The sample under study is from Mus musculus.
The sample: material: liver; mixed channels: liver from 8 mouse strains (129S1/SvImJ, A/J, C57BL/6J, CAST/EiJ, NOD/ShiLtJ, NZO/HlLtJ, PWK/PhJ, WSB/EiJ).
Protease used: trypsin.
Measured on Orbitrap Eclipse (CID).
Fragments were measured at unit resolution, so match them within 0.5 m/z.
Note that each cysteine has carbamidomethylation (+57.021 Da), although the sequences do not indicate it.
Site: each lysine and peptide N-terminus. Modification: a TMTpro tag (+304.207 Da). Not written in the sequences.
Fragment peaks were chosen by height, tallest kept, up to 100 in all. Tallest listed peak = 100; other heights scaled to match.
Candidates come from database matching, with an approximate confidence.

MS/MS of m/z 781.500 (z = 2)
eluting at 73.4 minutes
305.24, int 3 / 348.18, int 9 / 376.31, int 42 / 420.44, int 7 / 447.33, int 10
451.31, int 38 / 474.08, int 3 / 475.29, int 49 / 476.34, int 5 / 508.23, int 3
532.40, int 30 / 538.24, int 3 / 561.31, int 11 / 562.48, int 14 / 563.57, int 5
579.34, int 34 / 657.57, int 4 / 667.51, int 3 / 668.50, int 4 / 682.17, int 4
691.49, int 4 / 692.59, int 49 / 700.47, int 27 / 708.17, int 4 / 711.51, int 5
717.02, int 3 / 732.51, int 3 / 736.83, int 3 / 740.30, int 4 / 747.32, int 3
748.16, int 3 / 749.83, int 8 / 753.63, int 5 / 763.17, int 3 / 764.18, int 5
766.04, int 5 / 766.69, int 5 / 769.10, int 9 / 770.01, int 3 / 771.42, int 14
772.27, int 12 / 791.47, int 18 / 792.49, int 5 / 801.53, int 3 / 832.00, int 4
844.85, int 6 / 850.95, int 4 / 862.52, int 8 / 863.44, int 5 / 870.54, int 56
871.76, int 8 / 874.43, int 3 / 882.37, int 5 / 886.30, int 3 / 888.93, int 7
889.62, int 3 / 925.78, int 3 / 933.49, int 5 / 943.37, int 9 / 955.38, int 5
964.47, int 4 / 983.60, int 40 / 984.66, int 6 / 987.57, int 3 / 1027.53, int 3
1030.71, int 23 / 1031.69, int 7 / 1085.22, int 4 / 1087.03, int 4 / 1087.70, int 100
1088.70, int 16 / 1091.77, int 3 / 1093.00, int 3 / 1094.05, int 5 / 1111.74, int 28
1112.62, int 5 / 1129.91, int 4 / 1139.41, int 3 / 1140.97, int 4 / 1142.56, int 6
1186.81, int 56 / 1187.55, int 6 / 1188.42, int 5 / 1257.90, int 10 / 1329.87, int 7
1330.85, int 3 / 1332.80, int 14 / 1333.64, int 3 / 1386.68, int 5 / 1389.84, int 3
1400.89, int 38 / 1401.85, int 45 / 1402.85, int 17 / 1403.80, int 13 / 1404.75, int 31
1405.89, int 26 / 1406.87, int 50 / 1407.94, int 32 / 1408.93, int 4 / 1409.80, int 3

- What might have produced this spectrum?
  AVGPAAVIQK
Confidence: very high, 99%
Other candidates: none close

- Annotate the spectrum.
  451.31 y1, 579.34 y2, 692.59 y3, 791.47 y4, 862.52 y5, 1030.71 y7, 1087.70 y8, 1186.81 y9, 376.31 b1, 475.29 b2, 532.40 b3, 700.47 b5, 771.42 b6, 870.54 b7, 983.60 b8, 1111.74 b9, 561.31 y2-H2O, 348.18 a1, 447.33 a2, 476.34 b2 isotope, 792.49 y4 isotope, 863.44 y5 isotope, 984.66 b8 isotope, 1031.69 y7 isotope, 1088.70 y8 isotope, 1112.62 b9 isotope

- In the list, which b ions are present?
  b1, b2, b3, b5, b6, b7, b8 and b9.

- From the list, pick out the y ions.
  y1, y2, y3, y4, y5, y7, y8 and y9.